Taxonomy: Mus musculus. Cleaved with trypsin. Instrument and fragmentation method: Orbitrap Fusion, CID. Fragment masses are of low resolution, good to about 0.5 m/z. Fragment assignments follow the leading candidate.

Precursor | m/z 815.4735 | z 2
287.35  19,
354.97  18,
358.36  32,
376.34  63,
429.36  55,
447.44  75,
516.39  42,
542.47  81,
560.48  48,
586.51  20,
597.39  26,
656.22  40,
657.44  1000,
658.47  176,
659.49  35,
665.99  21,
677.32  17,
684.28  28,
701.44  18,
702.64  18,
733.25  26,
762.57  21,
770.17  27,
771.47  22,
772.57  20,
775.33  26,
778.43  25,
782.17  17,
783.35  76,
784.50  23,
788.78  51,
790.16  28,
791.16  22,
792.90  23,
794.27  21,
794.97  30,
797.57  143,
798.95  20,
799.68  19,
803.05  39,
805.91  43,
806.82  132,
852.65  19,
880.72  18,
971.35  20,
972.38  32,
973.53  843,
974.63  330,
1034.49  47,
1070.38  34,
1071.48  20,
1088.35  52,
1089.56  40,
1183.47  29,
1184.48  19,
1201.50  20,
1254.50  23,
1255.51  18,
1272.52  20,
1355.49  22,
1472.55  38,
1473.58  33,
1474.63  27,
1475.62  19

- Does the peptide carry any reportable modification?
  Yes. The peptide carries the following: a TMT 6/10/11-plex tag on the N-terminus, carbamidomethylation on C8 and a TMT 6/10/11-plex tag on K12.

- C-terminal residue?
  K, lysine.

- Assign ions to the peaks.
  y1	376.34
y2	447.44
y3	560.48
y4	659.49
y7	973.53
b5	657.44
b4 or y3-H2O	542.47
precursor-H2O++	806.82
b5 isotope	658.47
y7 isotope	974.63

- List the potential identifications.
  (tmt)-GAALDPGC(cam)VIAK(tmt) (almost certain, 99%)

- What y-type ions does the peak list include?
  y1, y2, y3, y4 and y7.

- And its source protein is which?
  Acetyl-CoA carboxylase 1 (Acaca, Q5SWU9), residues 805 to 816.

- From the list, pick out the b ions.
  b5.

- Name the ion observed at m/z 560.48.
  m/z 560.48 is assigned as y3, that is, the last 3 residues (IAK), charge 1+.